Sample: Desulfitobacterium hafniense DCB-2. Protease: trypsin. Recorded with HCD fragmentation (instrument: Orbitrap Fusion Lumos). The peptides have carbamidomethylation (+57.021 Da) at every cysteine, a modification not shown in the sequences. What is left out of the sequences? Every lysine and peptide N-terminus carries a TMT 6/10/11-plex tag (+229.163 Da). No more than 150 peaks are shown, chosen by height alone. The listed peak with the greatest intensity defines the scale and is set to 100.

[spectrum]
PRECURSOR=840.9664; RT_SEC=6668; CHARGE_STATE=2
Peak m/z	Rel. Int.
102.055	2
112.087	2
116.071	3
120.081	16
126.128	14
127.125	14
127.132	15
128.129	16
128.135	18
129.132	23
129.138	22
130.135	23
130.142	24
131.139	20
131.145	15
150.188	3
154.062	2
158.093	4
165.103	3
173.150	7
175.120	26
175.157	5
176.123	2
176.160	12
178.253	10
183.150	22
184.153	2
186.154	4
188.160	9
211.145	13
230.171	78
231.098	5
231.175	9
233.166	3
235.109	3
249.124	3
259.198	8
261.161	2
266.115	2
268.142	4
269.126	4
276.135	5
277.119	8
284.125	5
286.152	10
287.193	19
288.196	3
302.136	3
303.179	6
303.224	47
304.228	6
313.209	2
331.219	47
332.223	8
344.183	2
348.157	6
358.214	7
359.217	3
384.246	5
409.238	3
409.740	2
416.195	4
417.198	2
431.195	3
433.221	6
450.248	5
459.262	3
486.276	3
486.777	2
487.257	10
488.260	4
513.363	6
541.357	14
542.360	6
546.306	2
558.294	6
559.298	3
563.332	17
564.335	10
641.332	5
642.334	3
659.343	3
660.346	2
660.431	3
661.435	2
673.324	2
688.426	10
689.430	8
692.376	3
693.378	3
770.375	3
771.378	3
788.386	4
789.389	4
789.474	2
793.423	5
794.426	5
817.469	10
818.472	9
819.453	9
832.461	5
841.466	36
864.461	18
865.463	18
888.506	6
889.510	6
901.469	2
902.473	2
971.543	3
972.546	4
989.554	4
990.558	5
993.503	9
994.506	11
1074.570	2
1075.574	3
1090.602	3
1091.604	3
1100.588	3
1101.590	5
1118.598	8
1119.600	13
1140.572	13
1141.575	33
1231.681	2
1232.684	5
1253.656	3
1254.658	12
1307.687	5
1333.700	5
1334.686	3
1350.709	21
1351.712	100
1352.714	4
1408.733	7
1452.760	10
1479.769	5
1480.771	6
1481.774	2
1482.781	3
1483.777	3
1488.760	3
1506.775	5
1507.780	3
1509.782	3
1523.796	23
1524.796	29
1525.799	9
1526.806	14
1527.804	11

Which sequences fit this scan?
TPIFEATELFQR
Probability: 0.99

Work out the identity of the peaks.
102.055  E immonium
112.087  R-NH3 immonium
120.081  F immonium
126.128  reporter ion
127.125  reporter ion
127.132  reporter ion
128.129  reporter ion
128.135  reporter ion
129.132  reporter ion
129.138  reporter ion
130.135  reporter ion
130.142  reporter ion
131.139  reporter ion
131.145  reporter ion
158.093  y1-NH3
175.120  y1
176.123  y1+i
230.171  intact tag
231.175  intact tag+i
284.125  int EAT-H2O
286.152  y2-NH3
302.136  int EAT
303.179  y2
303.224  a1
304.228  a1+i
331.219  b1
332.223  b1+i
344.183  int TEL
348.157  int FEA
358.214  int PIF
359.217  int PIF+i
433.221  y3-NH3
450.248  y3
487.257  int PIFE
488.260  int PIFE+i
513.363  a3
541.357  b3
542.360  b3+i
546.306  y4-NH3
558.294  int PIFEA
559.298  int PIFEA+i
563.332  y4
564.335  y4+i
659.343  int PIFEAT
660.346  int PIFEAT+i
660.431  a4
688.426  b4
689.430  b4+i
692.376  y5
693.378  y5+i
789.474  a5
793.423  y6
794.426  y6+i
817.469  b5
818.472  b5+i
864.461  y7
865.463  y7+i
888.506  b6
889.510  b6+i
971.543  b7-H2O
972.546  b7-H2O+i
989.554  b7
993.503  y8
1090.602  a8
1091.604  a8+i
1100.588  b8-H2O
1118.598  b8
1140.572  y9
1231.681  b9
1253.656  y10
1350.709  y11

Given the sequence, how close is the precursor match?
The theoretical m/z is 840.9616, which gives an error of +5.8 ppm.

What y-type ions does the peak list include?
y1, y2, y3, y4, y5, y6, y7, y8, y9, y10 and y11.